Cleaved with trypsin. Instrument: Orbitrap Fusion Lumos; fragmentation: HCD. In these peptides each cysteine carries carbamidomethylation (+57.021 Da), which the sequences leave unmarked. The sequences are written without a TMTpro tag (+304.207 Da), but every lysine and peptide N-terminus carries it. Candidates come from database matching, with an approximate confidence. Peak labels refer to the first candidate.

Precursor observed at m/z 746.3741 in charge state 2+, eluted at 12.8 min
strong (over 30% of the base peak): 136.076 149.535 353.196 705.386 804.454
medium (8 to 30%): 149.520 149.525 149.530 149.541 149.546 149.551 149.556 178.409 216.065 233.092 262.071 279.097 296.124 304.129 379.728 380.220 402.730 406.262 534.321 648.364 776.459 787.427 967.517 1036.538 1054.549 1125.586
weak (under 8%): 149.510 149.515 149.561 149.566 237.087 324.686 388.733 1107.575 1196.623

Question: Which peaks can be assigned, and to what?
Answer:
mz,ion
296.124,y2+ +NY
406.262,b1+ +T
534.321,b2+ +Q
648.364,b3+ +N
705.386,b4+ +G
804.454,b5+ +V
967.517,b6+ +Y
1054.549,b7+ +S
1125.586,b8+ +A
1196.623,b9+ +A
279.097,y2-NH3+
787.427,b5-NH3+
1036.538,b7-H2O+
1107.575,b8-H2O+
776.459,a5+
136.076,imm(Y)

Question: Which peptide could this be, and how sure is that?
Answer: TQNGVYSAANY
Assignment confidence: 99%